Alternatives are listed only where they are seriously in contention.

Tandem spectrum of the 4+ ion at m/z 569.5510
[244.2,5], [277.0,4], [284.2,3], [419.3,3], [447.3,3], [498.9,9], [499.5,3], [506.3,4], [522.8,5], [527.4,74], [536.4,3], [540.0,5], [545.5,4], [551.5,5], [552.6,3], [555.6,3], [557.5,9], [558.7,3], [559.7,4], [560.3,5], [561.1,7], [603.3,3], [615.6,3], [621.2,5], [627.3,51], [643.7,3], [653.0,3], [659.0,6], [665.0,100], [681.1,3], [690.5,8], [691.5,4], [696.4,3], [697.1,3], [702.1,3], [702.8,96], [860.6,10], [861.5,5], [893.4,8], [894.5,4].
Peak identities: 498.9 y9++, 627.3 y16+++, 665.0 y17+++, 702.8 y18+++, 284.2 b3
Top candidate: GLLLM(+15.99)DTTFRDAHQSLLATR (90%)
Formula: C98H163N29O31S
Theoretical neutral mass: 2274.1791 Da
Error: -1.8 ppm
Share of listed intensity explained: 53%
Bonds covered: 4 of 19
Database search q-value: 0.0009
Measured neutral mass: 2274.175 Da
Order taken from the database: G1-L2, M5-D11, A12-R20

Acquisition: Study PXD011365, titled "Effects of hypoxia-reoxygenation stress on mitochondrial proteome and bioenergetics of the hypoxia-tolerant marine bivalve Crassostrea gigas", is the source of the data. The sample originates from Magallana gigas. Conditions of this sample: material: gill mitochondria. Cleavage enzyme: trypsin. Peptides were fragmented with CID. Fragment tolerance: 0.5 m/z.